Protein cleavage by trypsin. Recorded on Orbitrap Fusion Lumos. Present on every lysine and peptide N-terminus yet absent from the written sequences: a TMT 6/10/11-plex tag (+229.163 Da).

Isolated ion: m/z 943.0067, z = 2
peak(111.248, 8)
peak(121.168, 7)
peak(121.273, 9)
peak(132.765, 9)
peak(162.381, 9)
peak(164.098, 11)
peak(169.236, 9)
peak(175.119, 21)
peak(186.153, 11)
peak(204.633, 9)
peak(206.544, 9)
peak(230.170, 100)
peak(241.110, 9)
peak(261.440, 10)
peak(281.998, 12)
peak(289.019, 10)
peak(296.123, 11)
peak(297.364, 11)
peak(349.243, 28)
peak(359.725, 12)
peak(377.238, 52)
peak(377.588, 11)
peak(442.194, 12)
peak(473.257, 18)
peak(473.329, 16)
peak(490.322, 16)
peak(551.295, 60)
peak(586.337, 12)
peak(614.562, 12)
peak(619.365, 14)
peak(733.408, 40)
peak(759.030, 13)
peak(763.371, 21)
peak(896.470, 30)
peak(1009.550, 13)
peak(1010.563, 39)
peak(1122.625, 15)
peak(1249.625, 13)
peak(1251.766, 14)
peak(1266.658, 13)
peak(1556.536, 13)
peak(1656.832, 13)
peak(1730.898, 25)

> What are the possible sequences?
{"FIENYLLPDTQFR": 0.99}

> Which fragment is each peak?
175.119  y1
551.295  y4
763.371  y6
1266.658  y10
377.238  b1
490.322  b2
619.365  b3
733.408  b4
896.470  b5
1009.550  b6
1249.625  y10-NH3
349.243  a1
442.194  internal PDTQ
230.170  tag ion

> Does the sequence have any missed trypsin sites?
No, none.

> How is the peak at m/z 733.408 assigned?
The ion b4 gives the peak at m/z 733.408; it corresponds to the first 4 residues (FIEN), charge 1+.

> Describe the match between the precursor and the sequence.
The m/z should be 943.0065 in theory, so the error is +0.2 ppm.